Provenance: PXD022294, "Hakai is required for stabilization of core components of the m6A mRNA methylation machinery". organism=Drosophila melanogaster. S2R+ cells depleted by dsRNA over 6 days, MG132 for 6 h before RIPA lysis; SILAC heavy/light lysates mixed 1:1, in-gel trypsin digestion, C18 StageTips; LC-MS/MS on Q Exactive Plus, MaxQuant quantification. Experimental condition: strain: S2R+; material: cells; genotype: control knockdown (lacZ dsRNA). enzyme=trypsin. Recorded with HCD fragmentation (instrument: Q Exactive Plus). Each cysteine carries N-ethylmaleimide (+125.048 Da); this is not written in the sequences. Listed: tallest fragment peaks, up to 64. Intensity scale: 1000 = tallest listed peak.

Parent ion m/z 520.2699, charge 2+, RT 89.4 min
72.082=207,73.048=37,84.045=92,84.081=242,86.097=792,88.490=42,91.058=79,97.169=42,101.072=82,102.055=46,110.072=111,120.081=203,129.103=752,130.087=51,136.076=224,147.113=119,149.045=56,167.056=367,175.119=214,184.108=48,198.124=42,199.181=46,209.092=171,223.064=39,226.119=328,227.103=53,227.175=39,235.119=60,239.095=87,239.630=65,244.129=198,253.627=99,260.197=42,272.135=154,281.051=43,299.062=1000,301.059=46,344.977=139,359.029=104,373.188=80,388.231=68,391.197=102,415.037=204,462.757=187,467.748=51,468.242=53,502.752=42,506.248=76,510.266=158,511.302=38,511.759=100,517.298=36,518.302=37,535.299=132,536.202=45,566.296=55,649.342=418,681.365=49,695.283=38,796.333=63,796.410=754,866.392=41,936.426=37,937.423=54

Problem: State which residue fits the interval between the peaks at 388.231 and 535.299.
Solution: Observed difference: 147.068. Matching residue: phenylalanine (F). Residue mass: 147.068.

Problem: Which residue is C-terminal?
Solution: R = arginine.

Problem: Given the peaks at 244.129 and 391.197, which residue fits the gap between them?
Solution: The gap is 147.068, which matches phenylalanine (F), residue mass 147.068.

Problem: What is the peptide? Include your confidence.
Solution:
* DKFNFNVR 99%

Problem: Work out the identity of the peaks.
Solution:
175.12  y1
388.23  y3
535.30  y4
649.34  y5
796.41  y6
462.76  y7(2+)
244.13  b2
391.20  b3
226.12  b2-H2O
227.10  b2-NH3
373.19  b3-H2O
511.76  parent-NH3(2+)
72.08  Imm-V
84.08  Imm-K-NH3
120.08  Imm-F